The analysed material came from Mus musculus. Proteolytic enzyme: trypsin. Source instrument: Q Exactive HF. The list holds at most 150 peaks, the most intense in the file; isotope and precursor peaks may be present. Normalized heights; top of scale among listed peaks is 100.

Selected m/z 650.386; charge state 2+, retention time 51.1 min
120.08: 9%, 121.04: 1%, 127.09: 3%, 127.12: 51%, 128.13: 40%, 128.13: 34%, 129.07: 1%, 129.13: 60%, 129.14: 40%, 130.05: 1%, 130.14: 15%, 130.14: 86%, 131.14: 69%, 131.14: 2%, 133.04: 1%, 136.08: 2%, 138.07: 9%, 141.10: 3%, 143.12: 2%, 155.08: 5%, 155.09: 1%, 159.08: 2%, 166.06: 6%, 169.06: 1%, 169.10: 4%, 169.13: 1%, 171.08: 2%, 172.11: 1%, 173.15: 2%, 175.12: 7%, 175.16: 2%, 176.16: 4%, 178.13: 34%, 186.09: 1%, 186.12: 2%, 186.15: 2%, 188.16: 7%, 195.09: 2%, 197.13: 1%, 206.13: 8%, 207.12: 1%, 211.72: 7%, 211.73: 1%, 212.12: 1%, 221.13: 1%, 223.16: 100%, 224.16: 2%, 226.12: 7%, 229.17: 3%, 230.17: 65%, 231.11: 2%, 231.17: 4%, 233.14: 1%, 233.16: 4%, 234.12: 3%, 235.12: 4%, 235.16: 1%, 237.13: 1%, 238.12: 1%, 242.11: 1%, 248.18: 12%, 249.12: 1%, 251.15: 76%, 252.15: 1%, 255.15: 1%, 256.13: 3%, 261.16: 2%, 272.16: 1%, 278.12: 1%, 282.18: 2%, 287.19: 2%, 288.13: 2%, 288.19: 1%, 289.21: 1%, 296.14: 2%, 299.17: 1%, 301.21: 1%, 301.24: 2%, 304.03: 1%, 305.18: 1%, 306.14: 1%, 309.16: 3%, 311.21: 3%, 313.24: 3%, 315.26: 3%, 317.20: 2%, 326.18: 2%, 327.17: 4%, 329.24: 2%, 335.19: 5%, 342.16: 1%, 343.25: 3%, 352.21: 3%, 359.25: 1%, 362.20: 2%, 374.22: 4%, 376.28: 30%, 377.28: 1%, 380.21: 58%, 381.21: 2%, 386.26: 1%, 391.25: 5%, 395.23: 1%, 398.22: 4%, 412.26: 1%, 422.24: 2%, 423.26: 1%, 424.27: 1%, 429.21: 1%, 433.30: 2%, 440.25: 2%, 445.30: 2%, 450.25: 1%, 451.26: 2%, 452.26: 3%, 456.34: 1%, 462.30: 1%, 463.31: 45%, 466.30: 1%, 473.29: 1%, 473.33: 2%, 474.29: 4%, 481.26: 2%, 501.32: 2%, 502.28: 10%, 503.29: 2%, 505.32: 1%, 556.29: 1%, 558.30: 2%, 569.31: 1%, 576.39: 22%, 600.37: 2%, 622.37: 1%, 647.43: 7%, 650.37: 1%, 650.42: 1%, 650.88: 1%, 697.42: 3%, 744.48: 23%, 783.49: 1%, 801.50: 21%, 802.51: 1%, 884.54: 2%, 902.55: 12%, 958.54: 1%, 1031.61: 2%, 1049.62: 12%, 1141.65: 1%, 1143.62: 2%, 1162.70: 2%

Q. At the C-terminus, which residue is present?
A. Lysine, K.

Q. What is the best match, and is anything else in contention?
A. HLFTGPALSK(tmt)
Confidence: 0.99

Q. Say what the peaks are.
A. 120.08 F immonium, 127.09 internal GP-CO, 127.12 reporter, 128.13 reporter, 128.13 reporter, 129.13 reporter, 129.14 reporter, 130.14 reporter, 130.14 reporter, 131.14 reporter, 131.14 reporter, 141.10 internal PA-CO, 155.08 internal GP, 159.08 internal TG, 169.10 internal PA, 221.13 internal FT-CO, 223.16 a2, 224.16 a2 iso1, 226.12 internal GPA, 230.17 intact tag, 231.11 internal FT-H2O, 231.17 intact tag iso1, 233.14 b2-H2O, 233.16 internal LF-CO, 238.12 internal TGP-H2O, 249.12 internal FT, 251.15 b2, 252.15 b2 iso1, 256.13 internal TGP, 261.16 internal LF, 272.16 internal ALS, 282.18 internal PAL, 288.13 internal FTG-H2O, 306.14 internal FTG, 327.17 internal TGPA, 359.25 y1-NH3, 376.28 y1, 377.28 y1 iso1, 380.21 b3-H2O, 381.21 b3-H2O iso1, 398.22 b3, 445.30 y2-H2O, 463.31 y2, 481.26 b4-H2O, 556.29 b5, 576.39 y3, 647.43 y4, 744.48 y5, 783.49 y6-H2O, 801.50 y6, 802.51 y6 iso1, 884.54 y7-H2O, 902.55 y7, 1031.61 y8-H2O, 1049.62 y8, 1162.70 y9

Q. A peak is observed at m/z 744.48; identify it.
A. The m/z 744.48 peak is y5, meaning the last 5 residues (PALSK), charge 1+.